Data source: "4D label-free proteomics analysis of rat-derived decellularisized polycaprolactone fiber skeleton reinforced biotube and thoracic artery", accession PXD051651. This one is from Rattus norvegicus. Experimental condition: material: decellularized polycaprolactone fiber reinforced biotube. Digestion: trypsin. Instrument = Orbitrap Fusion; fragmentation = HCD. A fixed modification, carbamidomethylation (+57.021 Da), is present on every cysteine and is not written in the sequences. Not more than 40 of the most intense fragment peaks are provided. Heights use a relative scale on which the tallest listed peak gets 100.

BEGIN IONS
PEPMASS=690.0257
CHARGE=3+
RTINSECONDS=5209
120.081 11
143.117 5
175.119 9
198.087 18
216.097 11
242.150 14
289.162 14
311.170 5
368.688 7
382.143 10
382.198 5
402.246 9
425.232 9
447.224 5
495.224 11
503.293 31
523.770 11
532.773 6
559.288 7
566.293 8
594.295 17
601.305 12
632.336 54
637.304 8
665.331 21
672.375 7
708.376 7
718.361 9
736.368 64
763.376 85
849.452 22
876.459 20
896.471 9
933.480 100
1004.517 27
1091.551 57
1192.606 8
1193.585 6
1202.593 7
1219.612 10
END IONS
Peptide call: FSM(ox)LVAAIQSAGLMETLNR
Match probability: 99%
Modifications: oxidation on M3; Elemental formula: C89H150N24O28S2; Intensity explained: 89%; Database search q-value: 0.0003; Source protein: Transforming growth factor-beta-induced protein ig-h3 (Tgfbi, D4A8G5); Residues: 515-533; Precursor neutral mass: 2067.055 Da; Order not shown by the fragments: F1-M3
Peak annotations:
y1: 175.12
y2: 289.16
y3: 402.25
y4: 503.29
y5: 632.34
y6: 763.38
y7: 876.46
y8: 933.48
y9: 1004.52
y10: 1091.55
y11: 1219.61
b3: 382.14
b4: 495.22
b5: 594.30
b6: 665.33
b7: 736.37
b8: 849.45
b12: 1192.61
y11-NH3: 1202.59
y11-H2O 2+: 601.31
b7-CH4SO: 672.38
b7-H2O: 718.36
a7: 708.38
internal QS-H2O: 198.09
internal QS: 216.10
internal IQ: 242.15
internal SM(ox)LV: 447.22
immonium F: 120.08